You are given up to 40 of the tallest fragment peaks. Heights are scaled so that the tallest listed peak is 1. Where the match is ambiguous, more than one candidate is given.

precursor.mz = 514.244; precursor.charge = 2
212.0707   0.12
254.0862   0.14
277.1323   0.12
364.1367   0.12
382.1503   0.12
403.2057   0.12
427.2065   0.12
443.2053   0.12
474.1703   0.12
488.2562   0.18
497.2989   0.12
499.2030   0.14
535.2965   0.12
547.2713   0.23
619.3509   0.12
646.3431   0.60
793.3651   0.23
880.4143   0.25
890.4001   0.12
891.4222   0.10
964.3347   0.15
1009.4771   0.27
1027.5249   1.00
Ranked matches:
- FSM(ox)VVEDGK [almost certain]
Mods: oxidation on M3; Matched intensity: 33%; Neutral mass: 1026.473 Da
Fragment annotation: y5 = 547.2713, y6 = 646.3431, y7 = 793.3651, y8 = 880.4143, b3 = 382.1503, b3-18 = 364.1367

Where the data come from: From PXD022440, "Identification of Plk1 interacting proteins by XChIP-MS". Sample: Xenopus laevis. Sample details: material: chromatin immunoprecipitate from sperm nuclei replicated in egg extract; extract: formaldehyde cross-linked chromatin immunoprecipitation, in-gel tryptic digest. Digested with trypsin. Data were collected on TripleTOF 4600.